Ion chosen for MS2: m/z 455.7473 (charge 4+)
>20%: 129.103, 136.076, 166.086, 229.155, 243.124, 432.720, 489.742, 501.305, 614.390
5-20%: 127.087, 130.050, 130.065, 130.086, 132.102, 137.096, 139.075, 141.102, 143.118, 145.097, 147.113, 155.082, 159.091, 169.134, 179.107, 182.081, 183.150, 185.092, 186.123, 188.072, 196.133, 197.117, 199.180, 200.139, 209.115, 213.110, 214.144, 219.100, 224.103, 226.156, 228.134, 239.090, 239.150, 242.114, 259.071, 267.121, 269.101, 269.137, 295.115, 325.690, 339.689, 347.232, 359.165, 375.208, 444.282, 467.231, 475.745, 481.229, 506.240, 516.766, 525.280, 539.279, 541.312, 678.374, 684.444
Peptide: VRVEGHADNVEIGPSLK
Confidence: 99%
Not ruled out: none close
PTMs: none | Elemental formula: C78H130N24O26 | Intensity explained: 39% | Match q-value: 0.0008 | Protein match: OmpA-like domain-containing protein (NITMOv2_0169, A0A0K2G6X2) | Residues: 346-362 | Protein's organism: Nitrospira moscoviensis | Precursor neutral mass: 1818.960 Da | Cleavage: one end was not made by the enzyme
Annotation: y1-H2O at 129.103, b9^2 at 489.742, y5 at 501.305, b8^2 at 432.720, y6 at 614.390, b6^2 at 339.689, b6 at 678.374, y4 at 444.282, int GPS at 242.114, y1 at 147.113, y1-NH3 at 130.086, int GPS-H2O at 224.103, b9-NH3^2 at 481.229, b7^2 at 375.208, b2-NH3 at 239.150, b10^2 at 539.279, y3 at 347.232, b5 at 541.312

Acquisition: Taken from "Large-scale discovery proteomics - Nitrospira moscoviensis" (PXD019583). Source organism: Nitrospira moscoviensis. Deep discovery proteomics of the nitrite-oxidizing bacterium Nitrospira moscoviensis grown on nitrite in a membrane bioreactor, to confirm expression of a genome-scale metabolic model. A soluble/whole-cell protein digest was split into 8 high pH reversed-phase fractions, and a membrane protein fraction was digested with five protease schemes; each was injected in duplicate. Sample conditions: strain: M-1; genome: NZ_CP011801.1; material: cells; medium: NOB mineral salts medium with nitrite; setting: membrane bioreactor, steady state; extract: membrane protein fraction (DDM solubilised). Digestion: chymotrypsin. Mass spectrometer used: Q Exactive.